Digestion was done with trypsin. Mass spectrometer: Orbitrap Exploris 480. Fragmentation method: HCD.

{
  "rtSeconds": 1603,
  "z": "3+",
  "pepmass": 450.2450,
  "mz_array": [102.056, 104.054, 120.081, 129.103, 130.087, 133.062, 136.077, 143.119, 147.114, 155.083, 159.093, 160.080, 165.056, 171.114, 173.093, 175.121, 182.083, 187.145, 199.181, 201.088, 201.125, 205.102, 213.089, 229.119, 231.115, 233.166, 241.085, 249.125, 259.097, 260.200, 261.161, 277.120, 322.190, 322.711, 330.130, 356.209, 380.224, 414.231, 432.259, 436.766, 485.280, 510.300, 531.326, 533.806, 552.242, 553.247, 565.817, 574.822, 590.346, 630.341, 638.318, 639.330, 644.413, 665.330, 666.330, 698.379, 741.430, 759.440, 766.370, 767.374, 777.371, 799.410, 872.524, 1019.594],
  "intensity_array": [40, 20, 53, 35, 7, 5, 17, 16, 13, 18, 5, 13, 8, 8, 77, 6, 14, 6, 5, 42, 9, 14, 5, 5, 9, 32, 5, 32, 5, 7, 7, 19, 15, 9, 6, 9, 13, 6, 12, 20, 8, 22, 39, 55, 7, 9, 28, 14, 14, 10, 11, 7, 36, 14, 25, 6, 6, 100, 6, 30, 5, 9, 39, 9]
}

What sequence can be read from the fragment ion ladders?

Precursor neutral mass is 1347.713 Da (m/z 450.2450, charge state 3+).

From the C-terminus, the y series, with water plus one proton (19.018) as its origin:
y1 147.114: +128.096 = K
y3 432.259: +285.145 = a gap (could be E + R, or V + W, in either order)
y4 531.326: +99.067 = V
y5 644.413: +113.087 = L/I
y6 759.440: +115.027 = D
y7 872.524: +113.084 = L/I
y8 1019.594: +147.070 = F
How far from the last y ion to MH+? 329.13 = residues not identified by this step

Here is the b series, read from the N-terminus and starting from a proton (1.007):
b2 201.088: +200.081 = a gap (could be A + E, or C + P, in either order)
b3 330.130: +129.042 = E

Result: (200.081 Da)EFLDLV(285.145 Da)K, incomplete where a mass is shown. Read L as L or I.

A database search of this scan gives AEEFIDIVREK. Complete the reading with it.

Gap 200.081 -> AE (200.080)
Gap 285.145 -> RE (285.144)
The peptide's calculated mass is 1347.703 Da.

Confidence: 99%
Ions assigned: 147.114 is y1, 432.259 is y3, 531.326 is y4, 644.413 is y5, 322.711 is y5^2+, 759.440 is y6, 380.224 is y6^2+, 872.524 is y7, 436.766 is y7^2+, 1019.594 is y8, 510.300 is y8^2+, 574.822 is y9^2+, 201.088 is b2, 330.130 is b3, 129.103 is y1-H2O, 130.087 is y1-NH3, 741.430 is y6-H2O, 565.817 is y9-H2O^2+, 630.341 is y10-H2O^2+, 173.093 is a2, 201.125 is int ID-CO, 229.119 is int ID, 233.166 is int FI-CO, 249.125 is int EF-CO, 261.161 is int FI, 277.120 is int EF, 102.056 is immonium E, 120.081 is immonium F